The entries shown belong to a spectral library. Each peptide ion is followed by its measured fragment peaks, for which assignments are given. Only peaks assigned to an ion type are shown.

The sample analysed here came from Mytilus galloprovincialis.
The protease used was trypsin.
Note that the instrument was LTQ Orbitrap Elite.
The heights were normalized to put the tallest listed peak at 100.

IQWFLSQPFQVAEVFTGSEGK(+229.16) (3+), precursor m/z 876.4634
-----
242.150 <100> "b2"
373.187 <89> "internal QPF"
706.393 <79> "y5"
807.440 <72> "y6"
120.081 <68> "immonium F"
433.298 <68> "y2"
159.092 <40> "immonium W"
230.171 <39> "cleaved tag"
954.513 <37> "y7"
649.371 <31> "y4"
575.296 <27> "b4"
428.229 <22> "b3"
562.339 <21> "y3"
101.070 <20> "immonium Q"
472.255 <20> "internal PFQV"
688.382 <18> "b5"
300.155 <17> "internal VAE"
1182.607 <14> "y9"
376.275 <12> "y1"
225.123 <12> "b2-NH3"
672.333 <11> "internal PFQVAE"
903.466 <10> "b7"
447.240 <10> "internal WFL"
462.213 <9> "internal QWF"
544.327 <9> "y3-H2O"
299.172 <7> "internal QVA"
-----
Confidence in the match: 99%